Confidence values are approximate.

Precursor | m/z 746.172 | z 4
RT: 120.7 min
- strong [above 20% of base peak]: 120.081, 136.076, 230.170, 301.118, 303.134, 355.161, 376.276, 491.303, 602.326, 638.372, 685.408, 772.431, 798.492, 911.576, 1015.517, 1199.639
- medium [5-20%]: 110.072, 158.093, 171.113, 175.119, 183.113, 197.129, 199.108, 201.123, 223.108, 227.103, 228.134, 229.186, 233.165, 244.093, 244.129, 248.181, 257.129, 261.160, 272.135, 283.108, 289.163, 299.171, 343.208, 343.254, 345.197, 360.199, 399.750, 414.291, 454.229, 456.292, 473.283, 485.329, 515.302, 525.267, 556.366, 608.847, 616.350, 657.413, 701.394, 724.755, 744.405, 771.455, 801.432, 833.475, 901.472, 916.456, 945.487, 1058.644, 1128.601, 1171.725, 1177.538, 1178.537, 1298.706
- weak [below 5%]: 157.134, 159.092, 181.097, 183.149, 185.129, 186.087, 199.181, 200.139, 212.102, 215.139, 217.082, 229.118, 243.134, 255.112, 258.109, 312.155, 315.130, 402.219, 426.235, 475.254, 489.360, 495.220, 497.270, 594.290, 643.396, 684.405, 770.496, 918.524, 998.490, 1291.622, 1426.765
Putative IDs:
  [TMT6plex]-LAAAEILFLGTPEQVAINEAVELANR | almost certain, 99%
Modified residues: a TMT 6/10/11-plex tag on the N-terminus; Monoisotopic mass: 2980.6436 Da; Share of listed intensity explained: 64%; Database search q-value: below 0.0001; Protein match: Transcription antitermination protein NusB (nusB, Q8GIR7); Order not fixed by the main ion series: G10-E13
Peak assignments: 685.408 -> b5, 798.492 -> b6, 120.081 -> F immonium, 911.576 -> b7, 230.170 -> intact tag, 355.161 -> int. PEQ, 1015.517 -> y9, 1199.639 -> y11, 602.326 -> y5, 772.431 -> y7, 175.119 -> y1, 227.103 -> int. PE, 701.394 -> y6, 1128.601 -> y10, 556.366 -> b4, 473.283 -> y4, 1058.644 -> b8, 360.199 -> y3, 901.472 -> y8, 485.329 -> b3, 199.108 -> int. TP, 454.229 -> int. PEQV, 1298.706 -> y12, 233.165 -> int. LF-CO, 525.267 -> int. PEQVA, 244.093 -> int. NE, 228.134 -> int. QV, 171.113 -> int. LG, 657.413 -> a5, 414.291 -> b2, 201.123 -> int. VE-CO, 289.163 -> y2, 261.160 -> int. LF, 158.093 -> y1-NH3, 299.171 -> int. QVA, 272.135 -> y2-NH3, 343.254 -> b1, 1171.725 -> b9, 181.097 -> int. TP-H2O, 229.118 -> int. VE, 215.139 -> int. EI-CO, 157.134 -> int. AI-CO, 1426.765 -> y13, 185.129 -> int. AI, 186.087 -> int. AN, 770.496 -> a6, 200.139 -> int. QV-CO, 315.130 -> int. NEA, 243.134 -> int. EI, 258.109 -> int. EQ, 998.490 -> y9-NH3

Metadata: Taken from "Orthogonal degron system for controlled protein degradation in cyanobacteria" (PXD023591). The specimen is from Synechococcus elongatus PCC 7942 = FACHB-805. The study installs and optimizes an orthogonal degron system for inducible, controlled protein degradation in the cyanobacterium Synechococcus elongatus PCC 7942. Proteome-wide effects were assessed by TMT-labelled quantitative proteomics comparing uninduced cultures with cultures induced for 2 h and 4 h, three replicates each, all multiplexed in one run. The sample: strain: PCC 7942; method: TMT labelling, nanoLC-MS/MS Q Exactive HF-X, HCD DDA; mixed conditions: uninduced, 2 h induced, 4 h induced degron system (3 replicates each). Protease: trypsin.